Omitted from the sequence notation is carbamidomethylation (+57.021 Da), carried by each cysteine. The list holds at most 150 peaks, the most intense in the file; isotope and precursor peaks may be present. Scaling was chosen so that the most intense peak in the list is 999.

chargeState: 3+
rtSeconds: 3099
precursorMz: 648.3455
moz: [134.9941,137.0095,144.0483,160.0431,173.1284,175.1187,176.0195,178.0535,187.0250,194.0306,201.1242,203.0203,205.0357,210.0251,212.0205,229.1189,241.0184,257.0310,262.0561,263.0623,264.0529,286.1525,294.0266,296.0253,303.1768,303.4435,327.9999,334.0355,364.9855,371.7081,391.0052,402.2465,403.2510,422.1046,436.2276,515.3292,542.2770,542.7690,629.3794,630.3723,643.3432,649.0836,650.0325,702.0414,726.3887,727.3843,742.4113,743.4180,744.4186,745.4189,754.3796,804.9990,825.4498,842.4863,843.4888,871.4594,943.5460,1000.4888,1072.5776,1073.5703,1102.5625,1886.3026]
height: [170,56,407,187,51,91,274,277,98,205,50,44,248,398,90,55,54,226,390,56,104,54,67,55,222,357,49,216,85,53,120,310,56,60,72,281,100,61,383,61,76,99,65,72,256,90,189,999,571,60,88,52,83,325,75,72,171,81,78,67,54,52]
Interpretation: KKQEEVEETVNNLVQR 0.99
Modified residues: none
Elemental formula: C81H139N25O30
Explained intensity: 49%
Bond coverage: 11 of 15
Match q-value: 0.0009
Protein match: Uncharacterized protein, isoform A (Dvir\GJ14769, B4MEJ1)
Protein positions: 1652-1667
Species: Drosophila virilis
Order not shown by the fragments: K1-E5
Annotated peaks: 743.4180 -> y6; 744.4186 -> y6 iso1; 629.3794 -> y5; 842.4863 -> y7; 402.2465 -> y3; 515.3292 -> y4; 726.3887 -> y6-NH3; 303.1768 -> y2; 742.4113 -> b6; 943.5460 -> y8; 542.2770 -> b9-H2O²⁺; 175.1187 -> y1; 825.4498 -> y7-NH3; 1000.4888 -> b8; 1072.5776 -> y9; 643.3432 -> b5; 843.4888 -> y7 iso1; 871.4594 -> b7; 436.2276 -> b7²⁺; 542.7690 -> b9-NH3²⁺; 745.4189 -> y6 iso2; 403.2510 -> y3 iso1; 229.1189 -> internal EV; 286.1525 -> y2-NH3; 371.7081 -> b6²⁺; 173.1284 -> internal TV-CO; 201.1242 -> internal TV

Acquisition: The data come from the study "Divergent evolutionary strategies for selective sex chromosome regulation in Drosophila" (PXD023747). The sample analysed here came from Drosophila virilis. Experimental condition: treatment: FLAG-only control pull-down; extract: anti-FLAG affinity purification, on-bead tryptic digest. Proteins were subjected to digestion with trypsin. The spectra come from Q Exactive HF, and fragmentation was by HCD.